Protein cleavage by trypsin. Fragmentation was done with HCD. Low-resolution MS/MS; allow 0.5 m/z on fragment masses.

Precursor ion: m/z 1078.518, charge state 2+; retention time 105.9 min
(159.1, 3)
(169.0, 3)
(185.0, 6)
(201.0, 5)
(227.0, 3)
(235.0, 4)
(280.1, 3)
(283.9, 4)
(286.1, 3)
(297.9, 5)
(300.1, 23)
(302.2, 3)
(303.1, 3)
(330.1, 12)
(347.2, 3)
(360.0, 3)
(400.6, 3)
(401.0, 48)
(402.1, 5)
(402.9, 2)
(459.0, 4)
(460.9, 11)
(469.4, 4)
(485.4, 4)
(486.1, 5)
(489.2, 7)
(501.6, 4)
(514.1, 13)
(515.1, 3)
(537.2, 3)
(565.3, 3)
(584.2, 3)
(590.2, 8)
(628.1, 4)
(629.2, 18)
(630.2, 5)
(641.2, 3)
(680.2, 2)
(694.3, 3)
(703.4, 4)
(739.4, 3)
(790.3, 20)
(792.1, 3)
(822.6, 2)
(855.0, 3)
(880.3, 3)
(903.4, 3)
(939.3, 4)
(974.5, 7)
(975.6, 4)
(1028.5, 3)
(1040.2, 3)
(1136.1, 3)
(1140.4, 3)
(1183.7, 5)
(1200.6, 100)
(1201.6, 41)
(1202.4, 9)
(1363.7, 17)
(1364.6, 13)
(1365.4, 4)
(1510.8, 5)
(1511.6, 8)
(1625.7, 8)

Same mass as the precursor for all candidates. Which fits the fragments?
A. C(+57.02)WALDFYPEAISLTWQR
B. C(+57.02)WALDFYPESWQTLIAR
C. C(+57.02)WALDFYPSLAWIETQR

C(+57.02)WALDFYPEAISLTWQR, listed as A. Number of matched b and y ions: 12 for A, 6 for B and 8 for C.

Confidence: 0.98
Ion assignments: imm(W) 159.1, y2-17 286.1, y2 303.1, b2-17 330.1, b2 347.2, y3 489.2, b4-17 514.1, b4-17 isotope 515.1, y4 590.2, b5-17 629.2, b5-17 isotope 630.2, y5 703.4, y6 790.3, y7 903.4, y8 974.5, y8 isotope 975.6, y10-17 1183.7, y10 1200.6, y10 isotope 1201.6, y11 1363.7, y11 isotope 1364.6, y12 1510.8, y13 1625.7